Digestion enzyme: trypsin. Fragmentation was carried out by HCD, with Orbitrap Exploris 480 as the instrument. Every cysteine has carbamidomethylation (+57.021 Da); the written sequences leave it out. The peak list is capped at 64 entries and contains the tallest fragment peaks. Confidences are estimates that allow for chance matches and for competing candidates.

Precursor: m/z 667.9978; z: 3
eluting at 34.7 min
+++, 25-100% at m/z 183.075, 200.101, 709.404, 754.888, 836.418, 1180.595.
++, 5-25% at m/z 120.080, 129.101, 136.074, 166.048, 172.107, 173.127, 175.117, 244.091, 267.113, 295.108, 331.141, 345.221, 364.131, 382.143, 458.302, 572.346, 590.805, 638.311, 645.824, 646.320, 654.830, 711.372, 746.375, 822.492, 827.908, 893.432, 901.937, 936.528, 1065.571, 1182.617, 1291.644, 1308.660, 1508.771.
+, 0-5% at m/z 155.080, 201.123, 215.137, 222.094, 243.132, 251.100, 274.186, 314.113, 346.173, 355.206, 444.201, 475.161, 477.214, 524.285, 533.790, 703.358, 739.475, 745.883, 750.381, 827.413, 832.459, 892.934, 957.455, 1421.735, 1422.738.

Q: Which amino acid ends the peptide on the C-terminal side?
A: R = arginine.

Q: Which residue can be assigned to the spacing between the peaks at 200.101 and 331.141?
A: Measured gap 131.040 versus residue mass 131.040: a match to methionine (M).

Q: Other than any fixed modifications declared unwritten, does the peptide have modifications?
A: Negative.

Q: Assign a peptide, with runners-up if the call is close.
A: AQMYSLQDENIHNIAVR
Confidence in the match: 0.99

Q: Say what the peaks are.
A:
Y immonium 136.074
a2 172.107
internal SL-28 173.127
y1 175.117
b2-17 183.075
b2 200.101
internal SL 201.123
internal QD 244.091
internal YS 251.100
internal MY-28 267.113
y2 274.186
internal MY 295.108
b3-17 314.113
b3 331.141
y3 345.221
y6^2+ 355.206
y4 458.302
y9-18^2+ 524.285
y5 572.346
y10^2+ 590.805
y11-18^2+ 645.824
y11-17^2+ 646.320
y11^2+ 654.830
y6 709.404
y12^2+ 711.372
y13-18^2+ 745.883
y13-17^2+ 746.375
y13^2+ 754.888
y7 822.492
y14-18^2+ 827.413
y14-17^2+ 827.908
y14^2+ 836.418
y15-18^2+ 892.934
y15-17^2+ 893.432
y15^2+ 901.937
y8 936.528
y16-17^2+ 957.455
y9 1065.571
y10 1180.595
y11 1308.660
y12 1421.735
y12 13C 1422.738
y13 1508.771

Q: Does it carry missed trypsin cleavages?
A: The peptide contains none.

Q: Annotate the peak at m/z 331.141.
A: m/z 331.141 is labelled b3, which refers to the first 3 residues (AQM), charge 1+.

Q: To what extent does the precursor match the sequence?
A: Theoretical m/z = 667.9985, thus error = -1.1 ppm.

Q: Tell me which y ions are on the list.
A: y1, y2, y3, y4, y5, y6, y7, y8, y9, y10, y11, y12, y13, y14 and y15.